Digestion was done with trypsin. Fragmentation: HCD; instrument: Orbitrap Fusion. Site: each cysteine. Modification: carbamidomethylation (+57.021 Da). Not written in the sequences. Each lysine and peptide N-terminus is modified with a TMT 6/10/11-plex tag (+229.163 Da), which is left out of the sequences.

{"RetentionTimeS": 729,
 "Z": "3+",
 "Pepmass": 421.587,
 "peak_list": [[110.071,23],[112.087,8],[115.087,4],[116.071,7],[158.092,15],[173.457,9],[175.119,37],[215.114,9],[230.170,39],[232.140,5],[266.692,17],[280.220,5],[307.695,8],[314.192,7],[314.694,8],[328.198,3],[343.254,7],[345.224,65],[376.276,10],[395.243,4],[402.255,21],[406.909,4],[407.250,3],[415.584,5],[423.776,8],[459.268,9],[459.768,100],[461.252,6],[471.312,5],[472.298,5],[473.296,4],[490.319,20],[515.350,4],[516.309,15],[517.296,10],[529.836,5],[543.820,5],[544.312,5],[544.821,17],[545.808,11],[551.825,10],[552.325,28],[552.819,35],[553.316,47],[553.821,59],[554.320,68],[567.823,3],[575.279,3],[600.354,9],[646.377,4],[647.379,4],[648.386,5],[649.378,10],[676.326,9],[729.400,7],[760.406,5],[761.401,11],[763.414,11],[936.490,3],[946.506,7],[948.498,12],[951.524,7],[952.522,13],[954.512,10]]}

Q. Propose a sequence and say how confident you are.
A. KTDDLGR
Assignment confidence: 99%

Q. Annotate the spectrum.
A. {"y1": 175.119, "y2": 232.140, "y3": 345.224, "y5": 575.279, "y6": 676.326, "b3++": 402.255, "b4++": 459.768, "b5++": 516.309, "b6++": 544.821, "y1-NH3": 158.092, "y2-NH3": 215.114, "y3-NH3": 328.198, "precursor-H2O+++": 415.584, "Imm-R-NH3": 112.087, "tag ion": 230.170}

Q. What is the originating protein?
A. Ciliary microtubule inner protein 4 (CIMIP4, O43247), residues 244 to 250.